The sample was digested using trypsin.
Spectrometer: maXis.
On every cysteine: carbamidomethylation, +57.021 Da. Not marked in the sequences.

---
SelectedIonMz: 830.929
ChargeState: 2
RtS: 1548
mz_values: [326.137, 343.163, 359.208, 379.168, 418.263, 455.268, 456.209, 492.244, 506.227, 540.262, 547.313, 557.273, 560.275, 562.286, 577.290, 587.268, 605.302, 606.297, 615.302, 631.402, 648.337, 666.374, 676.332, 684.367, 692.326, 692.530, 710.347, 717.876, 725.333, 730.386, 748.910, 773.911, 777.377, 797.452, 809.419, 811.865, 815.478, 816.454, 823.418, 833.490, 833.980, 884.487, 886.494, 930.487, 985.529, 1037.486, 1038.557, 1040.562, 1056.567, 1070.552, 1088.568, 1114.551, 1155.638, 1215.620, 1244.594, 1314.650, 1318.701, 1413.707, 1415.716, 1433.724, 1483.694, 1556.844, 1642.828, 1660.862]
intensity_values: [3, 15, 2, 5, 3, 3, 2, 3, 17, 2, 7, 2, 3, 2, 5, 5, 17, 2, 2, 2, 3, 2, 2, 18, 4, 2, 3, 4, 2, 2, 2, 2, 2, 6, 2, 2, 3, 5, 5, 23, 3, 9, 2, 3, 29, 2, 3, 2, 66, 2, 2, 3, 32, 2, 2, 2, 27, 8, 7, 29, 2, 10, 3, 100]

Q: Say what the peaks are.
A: b3-NH3 = 326.137; b3 = 343.163; y4 = 418.263; b4 = 506.227; y5 = 547.313; b5 = 605.302; a6 = 648.337; b6 = 676.332; y6 = 684.367; y14++ = 773.911; b7 = 777.377; y7 = 797.452; y8 = 884.487; y9 = 985.529; y10-H2O = 1038.557; y10 = 1056.567; b10 = 1114.551; y11 = 1155.638; b12 = 1314.650; y12 = 1318.701; b13 = 1413.707; y13-H2O = 1415.716; y13 = 1433.724; precursor = 1660.862

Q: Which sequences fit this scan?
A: NLDYVATSIHEAVTK (confidence 0.99)